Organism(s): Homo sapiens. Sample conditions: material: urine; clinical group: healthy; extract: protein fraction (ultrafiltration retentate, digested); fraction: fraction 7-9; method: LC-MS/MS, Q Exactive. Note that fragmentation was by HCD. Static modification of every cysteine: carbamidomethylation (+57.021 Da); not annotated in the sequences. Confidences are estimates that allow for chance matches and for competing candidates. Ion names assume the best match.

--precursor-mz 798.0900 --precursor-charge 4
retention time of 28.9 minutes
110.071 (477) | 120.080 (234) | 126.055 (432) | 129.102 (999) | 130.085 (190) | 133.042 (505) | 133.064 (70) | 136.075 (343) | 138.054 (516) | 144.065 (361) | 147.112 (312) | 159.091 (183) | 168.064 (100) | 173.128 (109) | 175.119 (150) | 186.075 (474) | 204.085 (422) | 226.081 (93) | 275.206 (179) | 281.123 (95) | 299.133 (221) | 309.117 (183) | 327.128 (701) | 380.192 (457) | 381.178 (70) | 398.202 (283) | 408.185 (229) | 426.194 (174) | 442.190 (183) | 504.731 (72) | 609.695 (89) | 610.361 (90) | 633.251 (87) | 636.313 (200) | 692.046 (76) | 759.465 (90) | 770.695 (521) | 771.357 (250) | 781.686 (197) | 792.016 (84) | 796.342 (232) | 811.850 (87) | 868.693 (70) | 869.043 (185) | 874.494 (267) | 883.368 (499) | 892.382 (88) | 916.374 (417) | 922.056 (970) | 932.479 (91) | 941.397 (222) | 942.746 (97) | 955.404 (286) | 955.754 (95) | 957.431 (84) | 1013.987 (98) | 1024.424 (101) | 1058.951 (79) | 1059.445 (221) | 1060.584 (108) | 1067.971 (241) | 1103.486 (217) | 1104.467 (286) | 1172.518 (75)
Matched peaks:
- 147.112: y1 +K
- 275.206: y2 +K
- 636.313: y5 +SNC
- 796.342: y6 +C
- 883.368: y7 +S
- 442.190: y7^2
- 892.382: y14^2
- 1067.971: y17^2 +GFF
- 1103.486: y18^2 +A
- 781.686: y19^3 +H
- 868.693: y21^3 +TC
- 922.056: y22^3 +C
- 226.081: b2 +(pyro)-QN
- 327.128: b3 +T
- 426.194: b4 +V
- 1024.424: b17^2
- 1104.467: b18^2 +C
- 129.102: y1-H2O
- 130.085: y1-NH3
- 957.431: y15-NH3^2
- 1058.951: y17-H2O^2
- 1059.445: y17-NH3^2
- 309.117: b3-H2O
- 408.185: b4-H2O
- 299.133: a3
- 398.202: a4
- 110.071: imm. H
- 120.080: imm. F
- 133.042: imm. C(cam)
Peptide: (pyro)-QNTVCTCHAGFFLRENECVSCSNCKK
Estimated confidence: 0.99
Elemental formula: C129H201N41O44S5; Monoisotopic mass: 3188.3355 Da; Precursor mass error: -1.4 ppm; Source protein: Tumor necrosis factor receptor superfamily member 1A (TNFRSF1A, P19438); Protein positions: 162-187; Precursor neutral mass: 3188.331 Da; Order taken from the database: Q1-N2, T6-C7, G10-F12, L13-E17, S22-C24